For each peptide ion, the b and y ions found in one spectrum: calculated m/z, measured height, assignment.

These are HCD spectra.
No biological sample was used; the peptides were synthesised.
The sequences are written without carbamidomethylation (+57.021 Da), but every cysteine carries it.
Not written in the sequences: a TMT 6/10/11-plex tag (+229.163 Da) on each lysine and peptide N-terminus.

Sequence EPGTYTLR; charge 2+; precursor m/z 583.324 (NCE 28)
175.119	470	y1
288.203	30	y2
359.213	999	b1
404.222	30	y7^2+
513.287	30	b3
552.314	80	y4
614.335	120	b4
710.383	20	y6
777.398	120	b5
807.436	899	y7
878.446	220	b6
991.530	160	b7

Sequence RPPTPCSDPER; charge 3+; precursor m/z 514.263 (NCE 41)
175.119	490	y1
304.162	20	y2
341.216	40	b4^2+
386.271	60	b1
401.214	999	y3
430.682	30	y7^2+
469.758	40	b6^2+
513.274	60	b7^2+
570.787	669	b8^2+
578.259	20	y10^2+
603.273	40	y5
681.424	10	b4
683.835	30	b10^2+
763.304	60	y6
860.357	140	y7
1140.567	20	b8
1155.510	20	y10

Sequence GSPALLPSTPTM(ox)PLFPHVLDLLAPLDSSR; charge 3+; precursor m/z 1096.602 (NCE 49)
175.119	150	y1
262.151	40	y2
287.192	130	b1
349.183	380	y3
374.224	380	b2
464.210	40	y4
471.276	30	b3
542.314	929	b4
655.398	999	b5
674.347	110	y6
745.384	80	y7
768.482	549	b6
858.468	50	y8
865.534	20	b7
952.567	40	b8
971.552	170	y9
1053.614	40	b9
1086.579	40	y10
1199.663	60	y11
1298.731	40	y12
1435.790	10	y13
1532.843	30	y14

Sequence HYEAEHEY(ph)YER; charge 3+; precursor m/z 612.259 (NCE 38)
175.119	629	y1
184.118	50	b1^2+
265.650	110	b2^2+
304.162	90	y2
330.171	500	b3^2+
365.690	370	b4^2+
367.229	779	b1
430.211	120	b5^2+
467.225	180	y3
488.682	999	y6^2+
498.740	390	b6^2+
530.292	310	b2
553.203	30	y7^2+
563.262	340	b7^2+
588.721	130	y8^2+
653.243	20	y9^2+
659.335	579	b3
684.777	250	b8^2+
710.255	539	y4
730.372	420	b4
734.774	90	y10^2+
766.308	40	b9^2+
830.830	60	b10^2+
839.297	749	y5
859.415	769	b5
976.356	290	y6
996.474	10	b6
1105.399	20	y7
1176.436	80	y8
1305.478	20	y9
1468.542	60	y10

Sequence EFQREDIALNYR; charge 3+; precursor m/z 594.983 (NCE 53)
175.119	699	y1
338.182	160	y2
359.213	999	b1
395.724	70	b4^2+
452.225	110	y3
460.245	40	b5^2+
506.281	360	b2
517.759	549	b6^2+
565.309	60	y4
574.301	60	b7^2+
575.304	20	y9^2+
609.819	20	b8^2+
634.340	160	b3
636.346	120	y5
749.430	90	y6
864.457	20	y7
993.500	20	y8
1034.510	40	b6